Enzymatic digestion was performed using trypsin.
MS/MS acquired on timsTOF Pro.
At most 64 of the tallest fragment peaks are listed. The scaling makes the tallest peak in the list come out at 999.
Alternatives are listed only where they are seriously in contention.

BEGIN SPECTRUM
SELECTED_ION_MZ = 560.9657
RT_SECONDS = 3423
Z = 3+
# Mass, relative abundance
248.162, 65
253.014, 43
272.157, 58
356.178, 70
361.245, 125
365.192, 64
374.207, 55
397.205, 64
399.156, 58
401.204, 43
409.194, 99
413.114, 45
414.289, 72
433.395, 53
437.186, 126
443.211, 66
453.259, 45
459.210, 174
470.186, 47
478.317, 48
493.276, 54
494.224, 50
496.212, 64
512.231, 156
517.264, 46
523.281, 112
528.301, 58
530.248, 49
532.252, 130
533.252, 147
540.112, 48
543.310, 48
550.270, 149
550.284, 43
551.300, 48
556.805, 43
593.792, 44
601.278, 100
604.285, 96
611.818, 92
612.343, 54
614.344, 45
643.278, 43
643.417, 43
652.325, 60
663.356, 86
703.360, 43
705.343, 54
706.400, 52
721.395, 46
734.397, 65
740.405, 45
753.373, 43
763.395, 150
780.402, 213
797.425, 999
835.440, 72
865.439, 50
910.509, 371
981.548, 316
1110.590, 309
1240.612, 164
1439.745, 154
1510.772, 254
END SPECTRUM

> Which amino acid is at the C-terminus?
That is lysine (K).

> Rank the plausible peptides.
GLASLEEAIGQNHITK - 99%

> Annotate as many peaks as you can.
{"y2": 248.162, "y3": 361.245, "int NHI": 365.192, "int ASLE": 401.204, "int GQNH": 437.186, "int LEEA": 443.211, "int SLEE": 459.210, "y5": 612.343, "y6": 740.405, "b8-H2O": 753.373, "y7-NH3": 780.402, "y7": 797.425, "y8": 910.509, "y9": 981.548, "y10": 1110.590, "y13": 1439.745, "y14": 1510.772}

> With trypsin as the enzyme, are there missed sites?
Zero missed sites.

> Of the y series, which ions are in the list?
y2, y3, y5, y6, y7, y8, y9, y10, y13 and y14.